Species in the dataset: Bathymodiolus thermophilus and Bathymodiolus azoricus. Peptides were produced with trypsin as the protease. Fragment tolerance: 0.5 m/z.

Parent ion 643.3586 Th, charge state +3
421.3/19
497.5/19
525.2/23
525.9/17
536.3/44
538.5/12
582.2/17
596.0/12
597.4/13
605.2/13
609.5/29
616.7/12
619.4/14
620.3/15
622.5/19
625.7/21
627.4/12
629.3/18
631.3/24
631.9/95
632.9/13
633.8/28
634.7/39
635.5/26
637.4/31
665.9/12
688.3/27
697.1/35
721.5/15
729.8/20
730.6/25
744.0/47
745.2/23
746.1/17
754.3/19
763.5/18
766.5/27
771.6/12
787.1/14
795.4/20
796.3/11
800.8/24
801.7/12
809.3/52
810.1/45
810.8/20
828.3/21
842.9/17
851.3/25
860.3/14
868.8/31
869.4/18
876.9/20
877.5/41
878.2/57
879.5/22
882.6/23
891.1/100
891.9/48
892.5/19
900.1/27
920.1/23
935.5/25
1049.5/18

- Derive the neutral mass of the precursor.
  M = (m/z − 1.00728) × 3 = 1927.054 Da.

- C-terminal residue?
  R, that is, arginine.

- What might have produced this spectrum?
  NLKLPSLLNGDQVDFVR 0.99

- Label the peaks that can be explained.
  m/z 421.3: y3
m/z 536.3: y4
m/z 763.5: y6
m/z 935.5: y8
m/z 1049.5: y9
m/z 730.6: y13^2+
m/z 787.1: y14^2+
m/z 851.3: y15^2+
m/z 766.5: b7
m/z 879.5: b8
m/z 497.5: b9^2+
m/z 697.1: b13^2+
m/z 877.5: b16^2+
m/z 637.4: prec-H2O^3+

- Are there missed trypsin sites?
  Missed cleavages: 1; C-terminal to K3.